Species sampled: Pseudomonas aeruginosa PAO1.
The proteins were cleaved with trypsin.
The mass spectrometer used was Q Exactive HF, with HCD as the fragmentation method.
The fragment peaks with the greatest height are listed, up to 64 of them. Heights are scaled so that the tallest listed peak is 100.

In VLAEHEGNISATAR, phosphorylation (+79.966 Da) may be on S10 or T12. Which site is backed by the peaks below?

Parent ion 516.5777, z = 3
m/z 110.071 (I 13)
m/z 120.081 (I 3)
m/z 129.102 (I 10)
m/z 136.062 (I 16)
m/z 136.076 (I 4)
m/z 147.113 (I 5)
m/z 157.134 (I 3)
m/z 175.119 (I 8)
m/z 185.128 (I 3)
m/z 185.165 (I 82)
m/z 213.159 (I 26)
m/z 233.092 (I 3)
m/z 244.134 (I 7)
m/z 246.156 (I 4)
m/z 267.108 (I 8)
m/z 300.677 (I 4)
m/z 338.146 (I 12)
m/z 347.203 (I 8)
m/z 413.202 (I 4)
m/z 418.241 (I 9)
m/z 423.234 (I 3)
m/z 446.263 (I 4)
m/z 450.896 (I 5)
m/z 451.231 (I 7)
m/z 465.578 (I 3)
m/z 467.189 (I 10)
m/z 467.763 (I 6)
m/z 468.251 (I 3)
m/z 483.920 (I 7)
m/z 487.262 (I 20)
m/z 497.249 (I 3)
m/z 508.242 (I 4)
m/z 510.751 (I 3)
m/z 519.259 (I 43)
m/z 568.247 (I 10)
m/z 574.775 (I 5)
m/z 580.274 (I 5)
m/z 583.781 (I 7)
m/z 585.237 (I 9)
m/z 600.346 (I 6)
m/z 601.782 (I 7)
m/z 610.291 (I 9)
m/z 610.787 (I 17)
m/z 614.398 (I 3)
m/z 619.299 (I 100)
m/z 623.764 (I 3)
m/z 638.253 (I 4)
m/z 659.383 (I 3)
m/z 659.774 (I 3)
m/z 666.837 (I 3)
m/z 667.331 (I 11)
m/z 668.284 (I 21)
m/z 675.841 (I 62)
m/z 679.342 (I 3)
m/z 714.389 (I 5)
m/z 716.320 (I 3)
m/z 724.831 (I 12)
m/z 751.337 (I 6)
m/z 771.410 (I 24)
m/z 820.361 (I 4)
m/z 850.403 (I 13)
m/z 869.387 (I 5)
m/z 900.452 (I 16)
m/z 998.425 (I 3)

The location is S10: VLAEHEGNIS(+79.97)ATAR. S10 accounts for y3 at 347.203 and y4 at 418.241, which T12 cannot do.

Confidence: confident
Fragment ions: 175.119 = y1 | 246.156 = y2 | 347.203 = y3 | 418.241 = y4 | 585.237 = y5 | 869.387 = y8 | 998.425 = y9 | 568.247 = y10^2+ | 668.284 = y12^2+ | 724.831 = y13^2+ | 213.159 = b2 | 679.342 = b6 | 850.403 = b8 | 487.262 = y5-H3PO4 | 244.134 = y5-H3PO4^2+ | 600.346 = y6-H3PO4 | 300.677 = y6-H3PO4^2+ | 714.389 = y7-H3PO4 | 771.410 = y8-H3PO4 | 900.452 = y9-H3PO4 | 519.259 = y10-H3PO4^2+ | 583.781 = y11-H3PO4^2+ | 623.764 = y11-H2O^2+ | 619.299 = y12-H3PO4^2+ | 659.774 = y12-NH3^2+ | 675.841 = y13-H3PO4^2+ | 716.320 = y13-NH3^2+ | 185.165 = a2 | 483.920 = p-H3PO4^3+ | 157.134 = LA-CO internal | 185.128 = LA internal | 267.108 = EH internal | 338.146 = AEH internal | 451.231 = LAEH internal | 467.189 = AEHE internal | 110.071 = imm H